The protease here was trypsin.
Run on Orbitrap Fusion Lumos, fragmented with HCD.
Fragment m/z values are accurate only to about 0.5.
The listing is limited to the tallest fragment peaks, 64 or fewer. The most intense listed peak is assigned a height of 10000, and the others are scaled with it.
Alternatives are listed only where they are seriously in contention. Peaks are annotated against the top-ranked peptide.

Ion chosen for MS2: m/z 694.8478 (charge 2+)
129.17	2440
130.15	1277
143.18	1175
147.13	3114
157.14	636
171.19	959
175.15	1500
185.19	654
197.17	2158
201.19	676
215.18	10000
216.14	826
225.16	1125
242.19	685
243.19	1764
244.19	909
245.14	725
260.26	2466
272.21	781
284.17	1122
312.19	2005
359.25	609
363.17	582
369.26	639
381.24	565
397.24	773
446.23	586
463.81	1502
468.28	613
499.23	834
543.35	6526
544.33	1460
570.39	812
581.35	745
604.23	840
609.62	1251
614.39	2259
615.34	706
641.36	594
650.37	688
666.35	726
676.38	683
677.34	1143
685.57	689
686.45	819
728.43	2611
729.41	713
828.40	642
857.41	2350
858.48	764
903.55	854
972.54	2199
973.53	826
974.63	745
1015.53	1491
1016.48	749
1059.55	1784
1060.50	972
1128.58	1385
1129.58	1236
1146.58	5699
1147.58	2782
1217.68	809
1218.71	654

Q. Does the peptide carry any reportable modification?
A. No modification to report.

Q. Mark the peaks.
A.
mz,ion
129.17,y1-H2O
147.13,y1
215.18,a2
225.16,b2-H2O
242.19,y2-H2O
243.19,b2
260.26,y2
312.19,b3-H2O
359.25,y3
446.23,y4
543.35,y5
544.33,y5 isotope
614.39,y6
615.34,y6 isotope
728.43,y7
729.41,y7 isotope
828.40,b8-H2O
857.41,y8
858.48,y8 isotope
972.54,y9
973.53,y9 isotope
1059.55,y10
1060.50,y10 isotope
1128.58,y11-H2O
1146.58,y11
1147.58,y11 isotope

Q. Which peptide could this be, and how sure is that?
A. EISSDENAPSVIK (0.99)

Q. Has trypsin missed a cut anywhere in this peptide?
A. No site was missed.

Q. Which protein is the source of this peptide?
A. Integrin alpha-2 (Itga2, Q62469), residues 947 to 959.